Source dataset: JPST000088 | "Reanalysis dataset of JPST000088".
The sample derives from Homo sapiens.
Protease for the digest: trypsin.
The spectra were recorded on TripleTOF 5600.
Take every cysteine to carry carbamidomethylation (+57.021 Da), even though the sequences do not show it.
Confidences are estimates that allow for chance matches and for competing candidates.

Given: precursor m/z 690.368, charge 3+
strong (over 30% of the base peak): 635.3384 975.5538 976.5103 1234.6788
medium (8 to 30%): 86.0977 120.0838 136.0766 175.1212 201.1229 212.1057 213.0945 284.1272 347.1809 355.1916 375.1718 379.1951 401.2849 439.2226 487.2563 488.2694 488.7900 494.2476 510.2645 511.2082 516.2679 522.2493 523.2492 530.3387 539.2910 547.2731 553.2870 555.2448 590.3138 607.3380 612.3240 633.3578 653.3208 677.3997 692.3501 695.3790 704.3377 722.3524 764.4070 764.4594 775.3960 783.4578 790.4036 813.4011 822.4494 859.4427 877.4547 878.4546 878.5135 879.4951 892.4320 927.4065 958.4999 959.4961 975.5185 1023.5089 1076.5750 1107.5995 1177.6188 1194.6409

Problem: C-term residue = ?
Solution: That is arginine (R).

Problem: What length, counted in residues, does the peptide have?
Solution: Residue count: 19.

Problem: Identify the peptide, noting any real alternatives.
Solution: LSPGGYFIGTTPNSFELIR
Match probability: 99%

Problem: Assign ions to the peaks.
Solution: 175.1212 = y1; 401.2849 = y3; 530.3387 = y4; 677.3997 = y5; 975.5185 = y8; 488.2694 = y8^2; 1076.5750 = y9; 1177.6188 = y10; 201.1229 = b2; 355.1916 = b4; 722.3524 = b7; 958.4999 = y8-17; 877.4547 = y16-18^2; 704.3377 = b7-18; 86.0977 = imm. L/I; 136.0766 = imm. Y

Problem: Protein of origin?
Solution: mRNA cap guanine-N(7) methyltransferase (RNMT, O43148), residues 308 to 326.

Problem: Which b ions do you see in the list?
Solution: b2, b4 and b7.